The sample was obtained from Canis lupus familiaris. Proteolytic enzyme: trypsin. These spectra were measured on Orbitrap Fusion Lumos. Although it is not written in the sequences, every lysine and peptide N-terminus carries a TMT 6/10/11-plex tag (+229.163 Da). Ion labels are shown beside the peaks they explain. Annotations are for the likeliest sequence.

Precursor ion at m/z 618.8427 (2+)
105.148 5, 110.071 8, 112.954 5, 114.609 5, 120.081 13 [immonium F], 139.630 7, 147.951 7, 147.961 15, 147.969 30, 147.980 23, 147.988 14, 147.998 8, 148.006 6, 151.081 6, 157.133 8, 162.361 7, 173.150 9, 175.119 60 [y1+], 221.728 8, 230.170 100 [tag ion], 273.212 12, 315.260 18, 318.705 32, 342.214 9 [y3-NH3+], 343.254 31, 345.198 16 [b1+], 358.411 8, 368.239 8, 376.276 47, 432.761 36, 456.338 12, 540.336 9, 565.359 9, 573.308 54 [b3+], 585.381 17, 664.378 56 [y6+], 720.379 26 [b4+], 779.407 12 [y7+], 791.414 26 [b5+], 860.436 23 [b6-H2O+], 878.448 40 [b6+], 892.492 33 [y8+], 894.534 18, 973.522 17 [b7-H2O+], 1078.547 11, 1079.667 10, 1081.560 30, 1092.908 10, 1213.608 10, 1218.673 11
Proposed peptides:
1. DLDFASLAR [99%]
Modified residues: only the fixed ones
Formula: C52[13C]4H90N13[15N]O17
Error: -0.4 ppm
Backbone bonds with an ion: 7 of 8
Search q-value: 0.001
Taxon: Canis lupus
Residues whose order the peaks leave open: L7-A8